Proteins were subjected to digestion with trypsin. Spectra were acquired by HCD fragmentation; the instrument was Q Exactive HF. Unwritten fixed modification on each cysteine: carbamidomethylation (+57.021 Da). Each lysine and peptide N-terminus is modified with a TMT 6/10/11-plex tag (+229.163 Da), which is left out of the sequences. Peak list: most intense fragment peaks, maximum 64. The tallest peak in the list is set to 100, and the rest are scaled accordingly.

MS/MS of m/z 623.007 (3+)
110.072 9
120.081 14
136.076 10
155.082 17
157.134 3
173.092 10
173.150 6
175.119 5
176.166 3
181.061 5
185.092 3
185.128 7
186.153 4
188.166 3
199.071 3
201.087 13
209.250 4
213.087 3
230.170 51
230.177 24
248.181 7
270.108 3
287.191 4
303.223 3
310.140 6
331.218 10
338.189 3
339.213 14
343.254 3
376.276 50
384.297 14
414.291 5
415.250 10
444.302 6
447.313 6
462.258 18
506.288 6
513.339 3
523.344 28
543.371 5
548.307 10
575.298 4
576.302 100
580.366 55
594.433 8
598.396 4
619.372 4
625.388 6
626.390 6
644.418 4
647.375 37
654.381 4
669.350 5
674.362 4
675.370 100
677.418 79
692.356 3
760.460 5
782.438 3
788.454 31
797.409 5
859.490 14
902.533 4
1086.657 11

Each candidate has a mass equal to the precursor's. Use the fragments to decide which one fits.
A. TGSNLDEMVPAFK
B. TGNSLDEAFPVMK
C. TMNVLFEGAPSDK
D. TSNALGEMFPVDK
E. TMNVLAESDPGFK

E, TMNVLAESDPGFK. Series b and y, matched ions: 3 for A, 2 for B, 6 for C, 3 for D and 11 for E.

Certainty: very strong
Explained peaks:
| m/z | ion |
|---|---|
| 376.276 | y1 |
| 523.344 | y2 |
| 580.366 | y3 |
| 677.418 | y4 |
| 339.213 | y4^2 |
| 331.218 | b1 |
| 462.258 | b2 |
| 576.302 | b3 |
| 675.370 | b4 |
| 788.454 | b5 |
| 859.490 | b6 |
| 303.223 | a1 |
| 548.307 | a3 |
| 647.375 | a4 |
| 760.460 | a5 |
| 155.082 | internal PG |
| 157.134 | internal LA-CO |
| 173.092 | internal AE-CO |
| 185.092 | internal DP-CO |
| 185.128 | internal LA |
| 201.087 | internal AE |
| 213.087 | internal DP |
| 270.108 | internal DPG |
| 120.081 | imm. F |
| 230.170 | cleaved tag |